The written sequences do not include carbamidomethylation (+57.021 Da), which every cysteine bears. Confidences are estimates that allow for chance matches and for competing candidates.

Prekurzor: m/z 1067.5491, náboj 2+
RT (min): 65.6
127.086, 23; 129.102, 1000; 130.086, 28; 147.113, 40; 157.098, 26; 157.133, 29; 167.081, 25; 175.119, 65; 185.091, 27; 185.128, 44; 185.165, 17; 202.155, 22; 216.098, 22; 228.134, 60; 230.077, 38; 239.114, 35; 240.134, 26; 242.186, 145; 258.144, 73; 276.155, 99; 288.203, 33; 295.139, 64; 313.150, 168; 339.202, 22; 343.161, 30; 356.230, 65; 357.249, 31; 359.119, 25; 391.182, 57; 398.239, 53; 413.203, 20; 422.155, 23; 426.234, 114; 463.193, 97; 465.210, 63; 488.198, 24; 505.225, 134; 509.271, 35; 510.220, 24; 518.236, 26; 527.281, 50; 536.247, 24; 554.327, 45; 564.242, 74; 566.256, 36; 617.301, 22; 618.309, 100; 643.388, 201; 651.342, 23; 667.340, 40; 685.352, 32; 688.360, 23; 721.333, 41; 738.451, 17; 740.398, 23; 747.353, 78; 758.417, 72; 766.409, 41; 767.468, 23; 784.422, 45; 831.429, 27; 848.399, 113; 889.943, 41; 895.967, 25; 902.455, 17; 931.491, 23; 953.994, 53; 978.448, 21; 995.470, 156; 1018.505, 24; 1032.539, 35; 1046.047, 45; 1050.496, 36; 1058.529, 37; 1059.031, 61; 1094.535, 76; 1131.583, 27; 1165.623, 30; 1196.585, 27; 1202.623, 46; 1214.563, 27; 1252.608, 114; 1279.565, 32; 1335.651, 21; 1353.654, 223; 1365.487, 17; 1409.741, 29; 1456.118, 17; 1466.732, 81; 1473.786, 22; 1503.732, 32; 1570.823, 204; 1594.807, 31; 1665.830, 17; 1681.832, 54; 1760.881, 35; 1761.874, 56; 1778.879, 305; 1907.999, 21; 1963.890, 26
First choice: [+43.0058]-ALKPSQITGTVFTELNDEK
How sure: 0.90
Alternative assignments: -
Mods: carbamylation on the N-terminus
Precursor mass error: -5.5 ppm
Share of listed intensity explained: 58%
Cleavages seen: 16 of 18
Protein: Formin-like protein 1 (FMNL1, O95466)
Residues: 649-667
Taxon: Homo sapiens
Stretches of unproven order: A1-L2, G9-T10
Peak annotations:
129.102 y1-H2O
130.086 y1-NH3
147.113 y1
228.134 b2
258.144 y2-H2O
276.155 y2
295.139 int(PSQ-H2O)
313.150 int(PSQ)
339.202 b3-NH3
343.161 int(LND)
356.230 b3
359.119 int(NDE)
391.182 y3
426.234 int(PSQI)
488.198 y4-NH3
505.225 y4
527.281 int(PSQIT)
618.309 y5
651.342 b6-NH3
747.353 y6
848.399 y7
889.943 y16++
953.994 y17++
978.448 y8-NH3
995.470 y8
1094.535 y9
1252.608 y11
1335.651 y12-H2O
1353.654 y12
1466.732 y13
1594.807 y14
1681.832 y15
1760.881 y16-H2O
1761.874 y16-H2O iso1
1778.879 y16

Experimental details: The sample was taken from Homo sapiens. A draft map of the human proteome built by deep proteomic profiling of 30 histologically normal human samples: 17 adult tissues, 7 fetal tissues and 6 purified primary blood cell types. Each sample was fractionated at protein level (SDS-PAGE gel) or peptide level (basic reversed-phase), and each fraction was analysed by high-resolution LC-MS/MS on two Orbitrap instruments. Fragmentation method: HCD.